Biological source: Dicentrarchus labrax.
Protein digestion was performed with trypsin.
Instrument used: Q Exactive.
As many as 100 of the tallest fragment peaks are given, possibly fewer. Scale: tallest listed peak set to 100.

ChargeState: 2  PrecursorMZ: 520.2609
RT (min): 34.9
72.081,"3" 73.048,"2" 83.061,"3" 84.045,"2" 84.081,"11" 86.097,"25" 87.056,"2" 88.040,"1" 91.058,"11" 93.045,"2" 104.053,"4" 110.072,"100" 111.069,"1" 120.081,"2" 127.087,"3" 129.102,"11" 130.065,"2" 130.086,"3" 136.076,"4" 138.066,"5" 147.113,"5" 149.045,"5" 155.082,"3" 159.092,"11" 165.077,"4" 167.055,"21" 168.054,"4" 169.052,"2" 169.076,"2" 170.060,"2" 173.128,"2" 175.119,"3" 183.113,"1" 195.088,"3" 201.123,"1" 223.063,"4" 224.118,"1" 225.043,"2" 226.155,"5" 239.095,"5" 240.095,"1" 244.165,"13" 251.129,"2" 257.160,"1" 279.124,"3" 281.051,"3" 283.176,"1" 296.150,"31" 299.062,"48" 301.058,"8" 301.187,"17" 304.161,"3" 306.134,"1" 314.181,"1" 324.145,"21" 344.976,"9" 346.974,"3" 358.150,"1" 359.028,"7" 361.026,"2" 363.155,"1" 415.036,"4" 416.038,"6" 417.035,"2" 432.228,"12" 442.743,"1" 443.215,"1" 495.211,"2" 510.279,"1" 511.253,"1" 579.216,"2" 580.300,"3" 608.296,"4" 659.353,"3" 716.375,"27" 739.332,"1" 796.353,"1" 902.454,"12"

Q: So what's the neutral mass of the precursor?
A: Using (m/z − 1.00728) × 2, the mass is 1038.507 Da.

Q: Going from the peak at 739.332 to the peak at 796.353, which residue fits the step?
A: Peak-to-peak difference 57.021; matches glycine (G), residue mass 57.021.

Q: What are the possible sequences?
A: HWGGGIMGPK, 99%

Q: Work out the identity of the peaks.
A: Imm-H (110.072), a2 (296.150), y8 (716.375), Imm-L/I (86.097), b2 (324.145), y3 (301.187), y2 (244.165), y4 (432.228), y9 (902.454), y1-H2O (129.102), Imm-K-NH3 (84.081), Imm-W (159.092), y2-H2O (226.155), y1 (147.113), Imm-M (104.053), b6 (608.296), internal GP (155.082), y1-NH3 (130.086), y7 (659.353), a6 (580.300), internal GP-CO (127.087), b5 (495.211), y3-H2O (283.176), b7 (739.332), b2-H2O (306.134), y9-NH3 2+ (443.215), b8 (796.353), internal WGGG (358.150), b3-H2O (363.155), precursor-H2O 2+ (511.253)

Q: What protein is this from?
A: 60S ribosomal protein L7a (A0A8C4DBL9), residues 240 to 249 (not unique: other genes encoding it, 3).

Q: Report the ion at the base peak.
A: The peak at m/z 110.072 belongs to Imm-H, i.e. the immonium ion of histidine.

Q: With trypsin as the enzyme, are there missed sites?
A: No site was missed.

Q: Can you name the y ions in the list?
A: y1, y2, y3, y4, y7, y8 and y9.